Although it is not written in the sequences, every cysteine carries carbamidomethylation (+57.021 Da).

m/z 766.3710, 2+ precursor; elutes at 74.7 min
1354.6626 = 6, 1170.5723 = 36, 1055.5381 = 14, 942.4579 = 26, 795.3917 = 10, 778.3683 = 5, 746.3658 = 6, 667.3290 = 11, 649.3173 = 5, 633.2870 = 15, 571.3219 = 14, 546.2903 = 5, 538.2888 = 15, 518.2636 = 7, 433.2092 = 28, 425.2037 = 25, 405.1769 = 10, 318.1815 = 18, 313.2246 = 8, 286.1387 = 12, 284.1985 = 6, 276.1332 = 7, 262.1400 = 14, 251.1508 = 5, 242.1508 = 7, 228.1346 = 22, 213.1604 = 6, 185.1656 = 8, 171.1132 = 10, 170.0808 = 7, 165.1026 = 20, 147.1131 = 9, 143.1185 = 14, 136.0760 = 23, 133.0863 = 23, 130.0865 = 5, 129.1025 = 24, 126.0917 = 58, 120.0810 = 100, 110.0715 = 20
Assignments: 120.0810 [imm(F)]; 129.1025 [y1-H2O]; 130.0865 [y1-NH3]; 136.0760 [imm(Y)]; 147.1131 [y1]; 262.1400 [y2]; 276.1332 [internal FQ]; 405.1769 [internal FQE]; 425.2037 [y3]; 433.2092 [b6++]; 518.2636 [internal IFQE]; 538.2888 [y4]; 649.3173 [y5-H2O]; 667.3290 [y5]; 778.3683 [y6-NH3]; 795.3917 [y6]; 942.4579 [y7]; 1055.5381 [y8]; 1170.5723 [y9]
Peptide: FK(mal)DIFQEIYDK [0.99]
Chemical formula: C72H102N14O23; Mass error: +2.1 ppm; Protein match: Isocitrate dehydrogenase [NADP] cytoplasmic (Idh1, O88844); Measured neutral mass: 1530.727 Da; Order not fixed by the main ion series: F1-K2

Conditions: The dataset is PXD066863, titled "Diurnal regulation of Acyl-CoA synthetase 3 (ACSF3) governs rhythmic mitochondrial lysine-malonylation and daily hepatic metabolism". The sample derives from Mus musculus. enzyme=trypsin. Mass spectrometer: Orbitrap Exploris 480. Fragmentation method: HCD.